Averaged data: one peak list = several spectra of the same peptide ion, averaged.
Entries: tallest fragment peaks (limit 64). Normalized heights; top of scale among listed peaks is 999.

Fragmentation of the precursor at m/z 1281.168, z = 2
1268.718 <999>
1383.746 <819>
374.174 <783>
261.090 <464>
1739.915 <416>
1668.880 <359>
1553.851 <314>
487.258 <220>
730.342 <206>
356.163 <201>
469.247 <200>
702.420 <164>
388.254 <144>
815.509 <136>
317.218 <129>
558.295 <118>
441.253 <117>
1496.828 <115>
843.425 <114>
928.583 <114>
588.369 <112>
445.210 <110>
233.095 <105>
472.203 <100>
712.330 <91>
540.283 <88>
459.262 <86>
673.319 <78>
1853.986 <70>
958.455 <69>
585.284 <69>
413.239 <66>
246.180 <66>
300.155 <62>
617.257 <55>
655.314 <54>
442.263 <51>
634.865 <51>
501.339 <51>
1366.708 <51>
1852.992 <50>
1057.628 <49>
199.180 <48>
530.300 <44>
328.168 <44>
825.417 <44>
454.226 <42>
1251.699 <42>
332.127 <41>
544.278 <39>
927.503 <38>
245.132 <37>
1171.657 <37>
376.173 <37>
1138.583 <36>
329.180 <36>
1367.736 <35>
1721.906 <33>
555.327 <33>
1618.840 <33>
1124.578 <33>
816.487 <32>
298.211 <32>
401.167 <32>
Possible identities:
1) YREM(+15.99)LIADGIDPNELLNSLAAVK, 99%
Modifications: oxidation on M4
Molecular formula: C112H185N29O37S
Cleavages seen: 16 of 22
Protein match: DNA-binding protein H-NS (hns, P0ACF8)
Protein's organism: Escherichia coli
Stretches of unproven order: Y1-L5, V22-K23
Ions assigned: [(1268.718, "y12"), (1383.746, "y13"), (1739.915, "y17"), (1668.880, "y16"), (1553.851, "y15"), (702.420, "y7"), (388.254, "y4"), (317.218, "y3"), (1496.828, "y14"), (928.583, "y9"), (588.369, "y6"), (1853.986, "y18 iso1"), (413.239, "LIAD internal"), (246.180, "y2"), (300.155, "IAD internal"), (634.865, "y12²⁺"), (501.339, "y5"), (1366.708, "y13-NH3"), (1852.992, "y18"), (1057.628, "y10"), (454.226, "PNEL internal"), (1251.699, "y12-NH3"), (1171.657, "y11"), (1721.906, "y17-H2O"), (298.211, "LIA internal"), (401.167, "DGID internal")]

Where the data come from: The biological source of the sample is Escherichia coli. Fragmentation by HCD.